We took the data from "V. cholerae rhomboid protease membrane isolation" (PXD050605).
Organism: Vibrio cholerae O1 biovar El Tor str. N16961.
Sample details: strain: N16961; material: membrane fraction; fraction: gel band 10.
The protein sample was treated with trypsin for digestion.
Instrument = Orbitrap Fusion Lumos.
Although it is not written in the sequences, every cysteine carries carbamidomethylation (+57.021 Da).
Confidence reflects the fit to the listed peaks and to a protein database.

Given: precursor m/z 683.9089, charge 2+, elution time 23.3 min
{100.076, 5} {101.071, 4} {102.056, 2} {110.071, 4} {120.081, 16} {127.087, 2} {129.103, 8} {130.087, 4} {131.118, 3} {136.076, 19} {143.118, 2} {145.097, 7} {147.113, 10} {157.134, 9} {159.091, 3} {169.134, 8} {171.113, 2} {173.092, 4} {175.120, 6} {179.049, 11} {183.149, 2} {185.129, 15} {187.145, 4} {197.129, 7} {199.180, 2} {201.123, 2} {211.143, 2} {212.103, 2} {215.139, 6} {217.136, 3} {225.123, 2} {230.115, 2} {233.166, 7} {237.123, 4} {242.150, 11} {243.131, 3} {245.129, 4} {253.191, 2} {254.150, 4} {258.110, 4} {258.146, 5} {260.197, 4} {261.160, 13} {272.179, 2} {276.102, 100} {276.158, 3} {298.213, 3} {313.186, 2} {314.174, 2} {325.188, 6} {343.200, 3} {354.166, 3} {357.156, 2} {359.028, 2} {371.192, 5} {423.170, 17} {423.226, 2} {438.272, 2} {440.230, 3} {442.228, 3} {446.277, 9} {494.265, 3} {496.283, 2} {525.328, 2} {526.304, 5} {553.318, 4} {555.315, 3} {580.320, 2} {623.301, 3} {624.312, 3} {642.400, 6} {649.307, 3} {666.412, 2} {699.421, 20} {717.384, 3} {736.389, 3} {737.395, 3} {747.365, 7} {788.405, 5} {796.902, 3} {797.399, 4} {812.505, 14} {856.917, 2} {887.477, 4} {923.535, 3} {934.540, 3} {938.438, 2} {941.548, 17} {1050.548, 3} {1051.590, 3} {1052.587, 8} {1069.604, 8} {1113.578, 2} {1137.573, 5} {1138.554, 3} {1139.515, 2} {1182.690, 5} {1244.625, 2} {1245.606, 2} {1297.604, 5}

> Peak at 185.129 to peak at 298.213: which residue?
The difference is 113.084, which corresponds to leucine or isoleucine (L/I), residue mass 113.084.

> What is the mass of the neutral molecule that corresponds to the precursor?
Neutral mass: 1365.803 Da; formula: (m/z − 1.00728) × 2.

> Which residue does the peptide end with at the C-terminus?
K, lysine.

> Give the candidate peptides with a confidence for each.
LALQELGPVWIK 99%

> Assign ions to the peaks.
101.071 -> imm(Q), 102.056 -> imm(E), 129.103 -> y1-H2O, 130.087 -> y1-NH3, 147.113 -> y1, 157.134 -> a2, 159.091 -> imm(W), 185.129 -> b2, 254.150 -> int(GPV), 260.197 -> y2, 298.213 -> b3, 313.186 -> int(ALQ), 371.192 -> int(LQE), 440.230 -> int(GPVW), 442.228 -> int(ALQE), 446.277 -> y3, 526.304 -> y9-H2O^2, 555.315 -> b5, 642.400 -> y5, 699.421 -> y6, 812.505 -> y7, 923.535 -> y8-H2O, 941.548 -> y8, 1051.590 -> y9-H2O, 1052.587 -> y9-NH3, 1069.604 -> y9, 1182.690 -> y10
Apparently also in the isolation window: ATYTQTHMDFIIEAFEK (3+), giving 173.092 -> b2, 276.158 -> y2, 423.226 -> y3, 494.265 -> y4, 623.301 -> y5, 736.389 -> y6